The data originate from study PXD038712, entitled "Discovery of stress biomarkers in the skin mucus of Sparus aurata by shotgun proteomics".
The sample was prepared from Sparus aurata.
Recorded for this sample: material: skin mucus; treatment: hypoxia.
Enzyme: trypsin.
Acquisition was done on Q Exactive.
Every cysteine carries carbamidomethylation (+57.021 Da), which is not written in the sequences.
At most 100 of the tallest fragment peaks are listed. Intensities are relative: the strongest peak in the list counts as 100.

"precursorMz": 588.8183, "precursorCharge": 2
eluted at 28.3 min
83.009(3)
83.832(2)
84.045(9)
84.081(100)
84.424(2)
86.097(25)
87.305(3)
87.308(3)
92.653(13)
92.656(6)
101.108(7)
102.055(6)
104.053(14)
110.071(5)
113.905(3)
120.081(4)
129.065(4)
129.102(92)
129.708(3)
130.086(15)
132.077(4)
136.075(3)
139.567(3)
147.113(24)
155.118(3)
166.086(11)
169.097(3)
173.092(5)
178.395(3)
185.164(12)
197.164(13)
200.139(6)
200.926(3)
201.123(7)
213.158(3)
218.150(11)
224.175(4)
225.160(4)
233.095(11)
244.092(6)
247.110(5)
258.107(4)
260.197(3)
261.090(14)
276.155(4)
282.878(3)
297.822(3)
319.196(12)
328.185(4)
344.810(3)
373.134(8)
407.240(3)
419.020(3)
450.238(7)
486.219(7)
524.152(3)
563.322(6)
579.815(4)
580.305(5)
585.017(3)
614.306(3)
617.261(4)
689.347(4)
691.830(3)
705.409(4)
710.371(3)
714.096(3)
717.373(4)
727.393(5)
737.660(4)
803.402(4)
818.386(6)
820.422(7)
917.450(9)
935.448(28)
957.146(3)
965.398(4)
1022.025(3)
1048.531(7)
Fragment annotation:
- 147.113: y1 +K
- 218.150: y2 +A
- 319.196: y3 +T
- 450.238: y4 +M
- 563.322: y5 +L
- 820.422: y7 +QE
- 935.448: y8 +D
- 1048.531: y9 +I
- 727.393: b6
- 129.102: y1-H2O
- 130.086: y1-NH3
- 200.139: y2-H2O
- 201.123: y2-NH3
- 803.402: y7-NH3
- 224.175: b2-H2O
- 225.160: b2-NH3
- 710.371: b6-NH3
- 101.108: a1
- 579.815: parent-H2O++
- 580.305: parent-NH3++
- 373.134: int. DQE
- 486.219: int. IDQE
- 84.045: immonium E-H2O
- 84.081: immonium K-NH3
- 86.097: immonium L/I
- 102.055: immonium E
- 104.053: immonium M
Best candidate: KIDQELMTAK (0.99)
PTMs: none
Calculated mass: 1175.6220 Da
Explained intensity: 64%
Bonds covered: 8 of 9
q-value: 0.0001
Measured neutral mass: 1175.622 Da
Order not shown by the fragments: Q4-E5